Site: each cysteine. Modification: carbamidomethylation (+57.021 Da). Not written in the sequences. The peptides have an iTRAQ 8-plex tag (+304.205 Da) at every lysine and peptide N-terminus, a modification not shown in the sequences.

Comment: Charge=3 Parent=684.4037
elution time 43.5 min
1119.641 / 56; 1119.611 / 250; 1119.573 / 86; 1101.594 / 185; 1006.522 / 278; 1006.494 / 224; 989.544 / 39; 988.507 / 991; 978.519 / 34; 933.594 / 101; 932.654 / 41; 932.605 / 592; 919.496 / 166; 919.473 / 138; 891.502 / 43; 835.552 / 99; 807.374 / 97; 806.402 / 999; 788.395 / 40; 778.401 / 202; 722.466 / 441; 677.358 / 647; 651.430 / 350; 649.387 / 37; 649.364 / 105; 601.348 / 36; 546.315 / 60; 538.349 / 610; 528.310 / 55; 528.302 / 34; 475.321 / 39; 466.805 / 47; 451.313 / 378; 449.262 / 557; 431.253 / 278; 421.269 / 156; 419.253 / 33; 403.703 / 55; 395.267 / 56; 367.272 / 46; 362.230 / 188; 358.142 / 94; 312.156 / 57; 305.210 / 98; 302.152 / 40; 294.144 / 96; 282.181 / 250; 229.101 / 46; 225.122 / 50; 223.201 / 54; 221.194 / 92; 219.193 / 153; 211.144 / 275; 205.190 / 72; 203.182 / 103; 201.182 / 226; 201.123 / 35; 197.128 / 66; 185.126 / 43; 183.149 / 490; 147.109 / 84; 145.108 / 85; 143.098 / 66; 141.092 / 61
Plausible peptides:
1. GSPMEISLPIALSK [99%]
PTMs: only the fixed ones | Calculated mass: 2050.1958 Da | Precursor mass error: -3.2 ppm | Explained intensity: 79% | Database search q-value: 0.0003 | Residues the ladder does not order: none
Annotation: 183.149 internal-LP-28, 185.126 internal-IA, 201.123 internal-IS, 211.144 internal-LP, 229.101 internal-PM, 282.181 internal-PIA, 305.210 cleaved tag, 358.142 internal-PME, 362.230 b1, 421.269 a2, 431.253 b2-18, 449.262 b2, 451.313 y1, 466.805 y6^2, 528.310 b3-18, 538.349 y2, 546.315 b3, 649.364 a4, 651.430 y3, 677.358 b4, 722.466 y4, 778.401 a5, 788.395 b5-18, 806.402 b5, 835.552 y5, 919.496 b6, 932.605 y6, 978.519 a7, 988.507 b7-18, 1006.522 b7, 1101.594 b8-18, 1119.611 b8

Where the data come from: The analysed material came from Mus musculus. Digestion protease: trypsin. The measurements were made on TripleTOF 5600.